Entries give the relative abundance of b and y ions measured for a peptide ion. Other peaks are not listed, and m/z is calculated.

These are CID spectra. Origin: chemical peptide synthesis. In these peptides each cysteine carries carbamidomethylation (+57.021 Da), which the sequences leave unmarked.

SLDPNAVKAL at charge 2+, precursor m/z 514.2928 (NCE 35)
201.123 312 b2
203.139 100 y2
251.173 1 y5 2+
308.195 10 y6 2+
316.150 570 b3
331.234 482 y3
356.721 279 y7 2+
413.203 22 b4
413.227 22 b8 2+
414.235 500 y8 2+
430.302 160 y4
448.745 170 b9 2+
470.777 27 y9 2+
501.340 57 y5
527.246 15 b5
598.283 124 b6
615.382 35 y6
697.352 455 b7
712.435 999 y7
825.446 109 b8
827.462 715 y8
896.484 164 b9
940.546 3 y9

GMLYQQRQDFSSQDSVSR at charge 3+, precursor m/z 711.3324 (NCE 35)
262.151 55 y2
302.153 144 b3
346.172 15 y6 2+
361.219 50 y3
389.688 27 y7 2+
433.204 42 y8 2+
439.221 35 b7 2+
448.251 214 y4
465.217 83 b4
503.250 77 b8 2+
506.738 58 y9 2+
560.764 177 b9 2+
563.278 363 y5
564.252 107 y10 2+
593.275 72 b5
628.281 63 y11 2+
634.298 394 b10 2+
677.814 276 b11 2+
691.337 239 y6
706.332 29 y12 2+
721.330 42 b12 2+
721.334 42 b6
770.361 418 y13 2+
778.369 399 y7
785.359 165 b13 2+
834.390 661 y14 2+
842.873 183 b14 2+
865.401 701 y8
877.435 97 b7
886.389 63 b15 2+
915.922 999 y15 2+
935.923 79 b16 2+
972.464 522 y16 2+
979.439 29 b17 2+
1005.493 27 b8
1012.469 212 y9
1037.984 3 y17 2+
1120.520 78 b9
1127.496 81 y10
1255.555 16 y11
1267.589 32 b10
1354.621 18 b11
1441.653 8 b12

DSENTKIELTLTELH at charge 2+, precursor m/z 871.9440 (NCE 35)
269.161 77 y2
332.109 15 b3
398.203 67 y3
446.152 34 b4
459.214 30 b8 2+
478.258 13 y8 2+
499.251 207 y4
547.199 196 b5
566.280 57 b10 2+
598.848 69 y10 2+
612.335 219 y5
649.372 54 y11 2+
673.346 144 b12 2+
675.294 107 b6
706.393 282 y12 2+
713.383 442 y6
737.867 100 b13 2+
788.378 394 b7
794.409 110 b14 2+
814.430 999 y14 2+
826.467 440 y7

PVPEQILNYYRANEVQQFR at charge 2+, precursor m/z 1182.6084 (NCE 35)
423.224 33 b4
450.246 60 y3
551.282 25 b5
574.302 3 y9 2+
578.305 92 y4
655.834 7 y10 2+
664.366 61 b6
677.373 417 y5
737.365 41 y11 2+
777.451 43 b7
779.904 17 b13 2+
794.387 58 y12 2+
806.416 94 y6
844.426 14 b14 2+
850.929 50 y13 2+
891.493 38 b8
893.960 14 b15 2+
920.458 158 y7
957.989 18 b16 2+
971.500 999 y15 2+
991.496 374 y8
1022.018 29 b17 2+
1054.557 105 b9
1095.553 19 b18 2+
1134.082 76 y18 2+
1147.597 41 y9
1217.620 19 b10
1310.660 31 y10
1373.721 120 b11
1444.758 53 b12
1473.723 39 y11
1558.801 56 b13
1587.766 23 y12
1687.844 242 b14
1700.850 12 y13
1786.912 55 b15
1813.934 6 y14
1914.971 47 b16
1941.993 2 y15

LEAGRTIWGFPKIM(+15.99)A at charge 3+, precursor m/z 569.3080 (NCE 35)
237.090 8 y2
243.134 89 b2
264.150 1 b5 2+
288.165 29 y5 2+
314.171 11 b3
350.174 15 y3
361.699 12 y6 2+
371.193 32 b4
371.216 32 b7 2+
390.210 7 y7 2+
464.256 112 b8 2+
483.249 127 y8 2+
492.767 52 b9 2+
527.294 35 b5
539.791 198 y9 2+
566.301 1 b10 2+
575.322 126 y5
590.315 3 y10 2+
628.341 15 b6
668.366 9 y11 2+
678.875 6 b12 2+
696.876 92 y12 2+
722.391 36 y6
732.395 999 y13 2+
735.417 17 b13 2+
741.425 78 b7
779.412 109 y7
796.916 117 y14 2+
808.935 158 b14 2+
927.505 16 b8
965.491 37 y8
984.526 17 b9
1078.575 1 y9
1131.595 9 b10
1179.623 1 y10

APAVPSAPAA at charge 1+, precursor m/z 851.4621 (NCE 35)
240.134 2 b3
258.145 93 y3
329.182 40 y4
339.203 55 b4
416.214 4 y5
436.255 9 b5
513.267 999 y6
523.287 35 b6
594.325 795 b7
612.335 104 y7
683.372 12 y8
691.377 16 b8
762.414 132 b9
780.425 32 y9